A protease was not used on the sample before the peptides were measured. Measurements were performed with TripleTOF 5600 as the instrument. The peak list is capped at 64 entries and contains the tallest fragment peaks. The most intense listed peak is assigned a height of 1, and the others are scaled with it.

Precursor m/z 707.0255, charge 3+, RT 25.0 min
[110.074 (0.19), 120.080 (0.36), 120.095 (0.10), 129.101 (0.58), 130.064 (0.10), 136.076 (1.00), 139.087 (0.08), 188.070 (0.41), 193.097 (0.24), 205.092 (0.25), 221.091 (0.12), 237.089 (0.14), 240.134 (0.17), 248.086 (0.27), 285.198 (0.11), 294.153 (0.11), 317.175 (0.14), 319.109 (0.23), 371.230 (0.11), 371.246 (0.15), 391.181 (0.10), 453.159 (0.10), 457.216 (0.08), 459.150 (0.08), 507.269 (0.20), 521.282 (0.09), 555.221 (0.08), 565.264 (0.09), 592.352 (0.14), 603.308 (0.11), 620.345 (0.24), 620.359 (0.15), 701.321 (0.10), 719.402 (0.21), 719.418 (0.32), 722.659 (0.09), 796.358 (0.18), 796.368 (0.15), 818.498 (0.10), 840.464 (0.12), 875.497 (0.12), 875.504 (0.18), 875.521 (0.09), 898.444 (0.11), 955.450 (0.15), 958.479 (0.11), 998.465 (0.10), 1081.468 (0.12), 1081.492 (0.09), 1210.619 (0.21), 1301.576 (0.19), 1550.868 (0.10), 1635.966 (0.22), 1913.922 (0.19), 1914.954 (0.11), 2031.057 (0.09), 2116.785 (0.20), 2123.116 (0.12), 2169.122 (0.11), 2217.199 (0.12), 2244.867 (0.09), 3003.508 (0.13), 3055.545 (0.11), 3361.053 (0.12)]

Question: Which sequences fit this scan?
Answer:
1. VNHGVLVVGYGDLNGKEYW, secure, 99%

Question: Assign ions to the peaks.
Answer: 110.074 (imm H) | 136.076 (imm Y) | 294.153 (internal HGV) | 507.269 (b5) | 592.352 (a6) | 620.345 (b6) | 719.418 (b7) | 796.358 (y6) | 818.498 (b8) | 875.504 (b9) | 1081.492 (y9) | 1210.619 (b12) | 1301.576 (y11) | 1914.954 (b18)

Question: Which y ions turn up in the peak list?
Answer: y6, y9 and y11.